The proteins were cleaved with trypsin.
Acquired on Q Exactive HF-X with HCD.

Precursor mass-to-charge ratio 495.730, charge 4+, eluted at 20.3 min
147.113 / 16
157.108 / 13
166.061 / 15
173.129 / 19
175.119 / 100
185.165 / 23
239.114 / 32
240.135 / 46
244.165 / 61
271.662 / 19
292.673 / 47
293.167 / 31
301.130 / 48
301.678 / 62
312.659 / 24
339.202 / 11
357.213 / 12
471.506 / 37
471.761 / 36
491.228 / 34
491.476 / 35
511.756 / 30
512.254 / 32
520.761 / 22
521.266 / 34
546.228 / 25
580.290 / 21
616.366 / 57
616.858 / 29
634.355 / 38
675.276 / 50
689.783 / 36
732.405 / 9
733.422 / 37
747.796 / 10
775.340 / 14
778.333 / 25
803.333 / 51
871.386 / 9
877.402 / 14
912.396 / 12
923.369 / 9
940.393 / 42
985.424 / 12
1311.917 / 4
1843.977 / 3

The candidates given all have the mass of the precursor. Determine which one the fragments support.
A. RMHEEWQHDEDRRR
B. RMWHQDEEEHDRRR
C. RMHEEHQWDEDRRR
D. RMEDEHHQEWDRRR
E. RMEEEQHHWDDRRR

Answer E: RMEEEQHHWDDRRR.

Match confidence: 0.99
Matched peaks: 157.108 = y1-H2O, 175.119 = y1, 244.165 = y3++, 292.673 = y4-H2O++, 293.167 = y4-NH3++, 301.678 = y4++, 491.228 = prec-H2O++++, 491.476 = prec-NH3++++, 511.756 = y7-H2O++, 512.254 = y7-NH3++, 520.761 = y7++, 546.228 = b4, 580.290 = y8-H2O++, 675.276 = b5, 689.783 = b10++, 775.340 = a6, 803.333 = b6, 912.396 = y13++, 923.369 = b7-NH3, 940.393 = b7